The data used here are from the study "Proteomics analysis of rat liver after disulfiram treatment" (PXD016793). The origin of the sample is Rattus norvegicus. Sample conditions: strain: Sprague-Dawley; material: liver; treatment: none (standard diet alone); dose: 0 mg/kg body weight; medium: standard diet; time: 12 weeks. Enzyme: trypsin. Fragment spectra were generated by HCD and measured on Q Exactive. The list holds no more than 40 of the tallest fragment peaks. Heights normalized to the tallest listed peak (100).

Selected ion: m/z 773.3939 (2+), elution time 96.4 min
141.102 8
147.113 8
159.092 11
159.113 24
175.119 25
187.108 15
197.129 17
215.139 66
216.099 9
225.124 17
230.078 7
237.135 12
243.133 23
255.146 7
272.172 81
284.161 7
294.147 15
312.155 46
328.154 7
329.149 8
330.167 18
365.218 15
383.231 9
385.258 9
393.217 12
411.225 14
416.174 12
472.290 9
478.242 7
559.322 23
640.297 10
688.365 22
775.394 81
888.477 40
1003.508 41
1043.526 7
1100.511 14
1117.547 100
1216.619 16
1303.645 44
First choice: ELSVNDLSESSIPR - 99%
Chemical formula: C64H108N18O26 | Theoretical neutral mass: 1544.7682 Da | Error: +3.3 ppm | Intensity explained: 82% | Backbone bonds with an ion: 12 of 13 | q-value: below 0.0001 | Observed mass: 1544.773 Da
Peak annotations: 1117.547 y10+, 272.172 y2+, 775.394 y7+, 215.139 a2+, 312.155 b3-H2O+, 1303.645 y12+, 1003.508 y9+, 888.477 y8+, 175.119 y1+, 159.113 int(SV-CO), 559.322 y5+, 243.133 b2+, 688.365 y6+, 330.167 b3+, 225.124 b2-H2O+, 1216.619 y11+, 187.108 int(SV), 411.225 b4-H2O+, 1100.511 y10-NH3+, 640.297 b6-H2O+, 472.290 y4+, 385.258 y3+, 230.078 int(ND), 255.146 y2-NH3+